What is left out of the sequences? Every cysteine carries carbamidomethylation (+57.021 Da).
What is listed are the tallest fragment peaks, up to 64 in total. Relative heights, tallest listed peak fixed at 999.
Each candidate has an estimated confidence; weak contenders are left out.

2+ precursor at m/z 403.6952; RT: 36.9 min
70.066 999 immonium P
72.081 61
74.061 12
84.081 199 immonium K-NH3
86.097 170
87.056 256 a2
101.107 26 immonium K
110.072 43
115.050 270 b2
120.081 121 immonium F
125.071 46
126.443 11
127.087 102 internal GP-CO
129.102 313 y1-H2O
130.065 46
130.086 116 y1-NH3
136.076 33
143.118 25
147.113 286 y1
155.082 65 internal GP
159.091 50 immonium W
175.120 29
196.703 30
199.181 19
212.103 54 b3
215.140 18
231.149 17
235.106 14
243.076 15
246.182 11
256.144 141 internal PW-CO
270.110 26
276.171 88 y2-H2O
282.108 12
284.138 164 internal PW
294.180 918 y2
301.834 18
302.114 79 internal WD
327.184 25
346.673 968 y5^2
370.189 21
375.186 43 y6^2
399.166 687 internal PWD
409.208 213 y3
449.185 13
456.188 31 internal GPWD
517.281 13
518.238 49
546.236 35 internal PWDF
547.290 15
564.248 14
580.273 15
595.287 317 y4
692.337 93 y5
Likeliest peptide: GGPWDFK
Estimated probability: 0.99
Elemental formula: C39H51N9O10; Calculated monoisotopic mass: 805.3759 Da; Error: -0.1 ppm; Share of listed intensity explained: 89%; Protein match: Uncharacterized protein (SMACR_07216, A0A8S8ZRE8); Residues: 330-336; Organism: Sordaria macrospora

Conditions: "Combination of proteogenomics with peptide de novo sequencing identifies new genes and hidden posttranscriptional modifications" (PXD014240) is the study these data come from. Species: Sordaria macrospora. Recorded for this sample: strain: R19027 (wild type); genotype: wild type; genome: PRJNA391581; material: mycelium; time: 7 days; medium: BMM liquid medium; method: trypsin digestion, pH 8. Digestion: trypsin.